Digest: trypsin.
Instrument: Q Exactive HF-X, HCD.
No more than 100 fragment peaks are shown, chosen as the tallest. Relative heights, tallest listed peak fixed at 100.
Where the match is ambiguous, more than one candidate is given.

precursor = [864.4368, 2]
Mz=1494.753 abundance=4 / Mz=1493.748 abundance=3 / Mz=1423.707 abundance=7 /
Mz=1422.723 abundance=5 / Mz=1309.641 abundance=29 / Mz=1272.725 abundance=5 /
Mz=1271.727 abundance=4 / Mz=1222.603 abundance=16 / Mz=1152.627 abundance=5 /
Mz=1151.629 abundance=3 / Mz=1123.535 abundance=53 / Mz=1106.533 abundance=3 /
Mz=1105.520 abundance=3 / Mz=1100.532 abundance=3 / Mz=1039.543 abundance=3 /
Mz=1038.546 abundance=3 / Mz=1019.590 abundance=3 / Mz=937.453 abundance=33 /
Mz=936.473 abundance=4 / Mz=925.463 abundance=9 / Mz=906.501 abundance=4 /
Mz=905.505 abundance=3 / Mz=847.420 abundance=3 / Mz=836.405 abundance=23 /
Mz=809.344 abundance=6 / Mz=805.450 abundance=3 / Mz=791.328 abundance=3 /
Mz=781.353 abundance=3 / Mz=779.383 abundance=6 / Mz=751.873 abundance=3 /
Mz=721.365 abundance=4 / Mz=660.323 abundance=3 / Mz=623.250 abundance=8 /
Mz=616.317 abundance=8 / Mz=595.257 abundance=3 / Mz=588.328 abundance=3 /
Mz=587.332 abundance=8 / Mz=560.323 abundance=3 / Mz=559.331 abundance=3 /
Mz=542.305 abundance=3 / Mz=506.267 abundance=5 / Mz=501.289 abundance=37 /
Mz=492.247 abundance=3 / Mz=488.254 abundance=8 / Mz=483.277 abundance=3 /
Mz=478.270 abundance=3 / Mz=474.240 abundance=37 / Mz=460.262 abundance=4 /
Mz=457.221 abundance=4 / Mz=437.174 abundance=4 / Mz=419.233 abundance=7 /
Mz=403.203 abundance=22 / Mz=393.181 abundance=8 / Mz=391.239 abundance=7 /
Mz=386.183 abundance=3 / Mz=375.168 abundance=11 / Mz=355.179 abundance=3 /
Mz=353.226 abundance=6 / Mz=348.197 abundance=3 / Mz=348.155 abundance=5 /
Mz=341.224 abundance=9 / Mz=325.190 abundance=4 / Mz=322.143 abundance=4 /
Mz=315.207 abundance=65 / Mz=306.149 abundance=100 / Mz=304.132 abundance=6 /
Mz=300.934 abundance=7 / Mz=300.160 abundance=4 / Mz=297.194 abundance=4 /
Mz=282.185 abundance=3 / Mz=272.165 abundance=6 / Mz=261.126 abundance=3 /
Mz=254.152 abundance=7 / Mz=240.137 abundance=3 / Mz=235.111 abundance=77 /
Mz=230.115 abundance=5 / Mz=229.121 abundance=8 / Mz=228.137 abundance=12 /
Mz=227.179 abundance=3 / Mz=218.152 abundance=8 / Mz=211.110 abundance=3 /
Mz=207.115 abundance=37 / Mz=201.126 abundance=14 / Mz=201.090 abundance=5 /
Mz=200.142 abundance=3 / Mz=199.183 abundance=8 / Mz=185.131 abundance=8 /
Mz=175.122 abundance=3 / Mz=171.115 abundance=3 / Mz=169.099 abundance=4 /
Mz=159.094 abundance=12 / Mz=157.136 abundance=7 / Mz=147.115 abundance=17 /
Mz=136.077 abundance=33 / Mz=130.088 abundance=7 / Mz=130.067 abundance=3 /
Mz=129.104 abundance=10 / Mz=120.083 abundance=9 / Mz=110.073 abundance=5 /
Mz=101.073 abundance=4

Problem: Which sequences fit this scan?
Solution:
#1 AYALSVWTGYDWPAK (prob. 99%)

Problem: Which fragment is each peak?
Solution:
129.104  y1-H2O+
130.088  y1-NH3+
136.077  Y immonium
147.115  y1+
157.136  internal AL-CO
159.094  W immonium
169.099  internal PA
185.131  internal AL
200.142  y2-H2O+
201.126  y2-NH3+
207.115  a2+
218.152  y2+
235.111  b2+
254.152  internal ALS-H2O
272.165  internal ALS
297.194  y3-H2O+
304.132  internal TGY-H2O
306.149  b3+
315.207  y3+
322.143  internal TGY
348.197  internal YAL
355.179  internal WPA
391.239  a4+
419.233  b4+
437.174  internal TGYD
474.240  internal SVWT
478.270  a5+
483.277  y4-H2O+
488.254  b5-H2O+
501.289  y4+
506.267  b5+
587.332  b6-H2O+
616.317  y5+
779.383  y6+
836.405  y7+
937.453  y8+
1105.520  y9-H2O+
1106.533  y9-H2O+ isotope
1123.535  y9+
1222.603  y10+
1309.641  y11+
1422.723  y12+

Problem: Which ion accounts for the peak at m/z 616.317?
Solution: The peak at m/z 616.317 is y5+: the last 5 residues (DWPAK), charge 1+.

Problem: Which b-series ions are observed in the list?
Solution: b2, b3, b4 and b5.

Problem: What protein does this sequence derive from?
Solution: Penicillin-binding protein (KII88_04440, A0AB35FZD1, Leuconostoc gelidum), residues 617 to 631 (shared; other genes: 2).